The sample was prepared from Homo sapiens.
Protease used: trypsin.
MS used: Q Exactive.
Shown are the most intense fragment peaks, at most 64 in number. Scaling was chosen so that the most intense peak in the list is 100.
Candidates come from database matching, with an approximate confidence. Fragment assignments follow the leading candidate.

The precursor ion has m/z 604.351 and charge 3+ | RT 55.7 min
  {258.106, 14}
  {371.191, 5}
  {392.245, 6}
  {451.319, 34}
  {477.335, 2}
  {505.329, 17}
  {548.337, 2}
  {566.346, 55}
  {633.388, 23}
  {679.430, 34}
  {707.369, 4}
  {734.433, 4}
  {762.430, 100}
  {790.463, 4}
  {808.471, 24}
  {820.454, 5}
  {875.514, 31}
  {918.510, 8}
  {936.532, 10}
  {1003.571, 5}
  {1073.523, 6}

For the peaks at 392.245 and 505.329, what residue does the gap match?
Peak-to-peak difference 113.084; matches leucine or isoleucine (L/I), residue mass 113.084.

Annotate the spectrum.
mz,ion
258.106,internal-QE
371.191,internal-IQE
392.245,b1
451.319,y1
477.335,a2
505.329,b2
548.337,y2-H2O
566.346,y2
633.388,b3
679.430,y3
734.433,a4
762.430,b4
790.463,y4-H2O
808.471,y4
875.514,b5
936.532,y5
1003.571,b6

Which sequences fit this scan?
(tmtpro)-SIQEIQELDK(tmtpro) - confident, 99%